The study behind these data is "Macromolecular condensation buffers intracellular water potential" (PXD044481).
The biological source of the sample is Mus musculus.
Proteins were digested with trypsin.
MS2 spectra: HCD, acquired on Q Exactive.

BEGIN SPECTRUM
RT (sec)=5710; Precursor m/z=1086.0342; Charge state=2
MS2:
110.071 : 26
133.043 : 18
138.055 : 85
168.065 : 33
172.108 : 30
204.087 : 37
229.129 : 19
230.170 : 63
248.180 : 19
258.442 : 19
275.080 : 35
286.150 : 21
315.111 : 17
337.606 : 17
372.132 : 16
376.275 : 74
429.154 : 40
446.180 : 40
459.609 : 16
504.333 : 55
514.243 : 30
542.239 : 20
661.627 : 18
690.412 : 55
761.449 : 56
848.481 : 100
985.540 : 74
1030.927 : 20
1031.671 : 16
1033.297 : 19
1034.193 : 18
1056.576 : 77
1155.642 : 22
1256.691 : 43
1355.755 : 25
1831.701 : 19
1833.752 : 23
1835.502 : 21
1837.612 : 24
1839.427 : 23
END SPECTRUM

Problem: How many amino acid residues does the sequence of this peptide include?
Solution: The peptide is 19 residues long.

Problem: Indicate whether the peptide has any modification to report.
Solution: The answer is yes: carbamidomethylation on C1, carbamidomethylation on C6 and a TMT 6/10/11-plex tag on K19.

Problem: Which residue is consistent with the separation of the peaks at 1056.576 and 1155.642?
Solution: The spacing of 99.066 matches valine (V), whose residue mass is 99.068.

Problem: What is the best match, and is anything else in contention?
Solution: C[Carbamidomethyl]GGPGC[Carbamidomethyl]GGLVTVAHSAWQK[TMT6plex] [99%]

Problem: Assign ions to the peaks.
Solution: imm(H) 110.071, a1 133.043, whole tag 230.170, b3 275.080, internal-PGC[Carbamidomethyl] 315.111, b4 372.132, y1 376.275, b5 429.154, y2 504.333, internal-PGC[Carbamidomethyl]GGL 542.239, y3 690.412, y4 761.449, y5 848.481, y6 985.540, y7 1056.576, y8 1155.642, y9 1256.691, y10 1355.755

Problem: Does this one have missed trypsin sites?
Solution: No missed sites.